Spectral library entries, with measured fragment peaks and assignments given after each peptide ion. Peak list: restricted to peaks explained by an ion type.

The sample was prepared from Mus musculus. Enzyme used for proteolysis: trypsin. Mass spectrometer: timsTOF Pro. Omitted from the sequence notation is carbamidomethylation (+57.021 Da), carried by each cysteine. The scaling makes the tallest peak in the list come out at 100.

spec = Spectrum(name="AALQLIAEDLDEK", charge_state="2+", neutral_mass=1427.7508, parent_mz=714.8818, mzs=[384.225,391.180,497.303,619.298,670.862,748.345,819.378,932.453,1045.528,1155.588], intensities=[50,18,13,9,14,40,35,100,24,8], annotation=["b4","y3","b5","y5","y12-NH3 2+","y6","y7","y8","y9","y10-H2O"])
Conf.: very high

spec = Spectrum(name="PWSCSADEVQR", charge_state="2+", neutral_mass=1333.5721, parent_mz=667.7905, mzs=[256.143,371.167,406.134,526.219,531.292,618.233,646.312,658.775,689.263,717.344,786.374,804.390,964.407,1051.442,1237.517,1334.571], intensities=[9,8,8,11,11,19,30,16,7,26,8,9,58,100,23,73], annotation=["a2","b3","SCSA internal","y9 2+","y4","b5","y5","parent-H2O 2+","b6","y6","y7-H2O","y7","y8","y9","y10","parent"])
Conf.: very high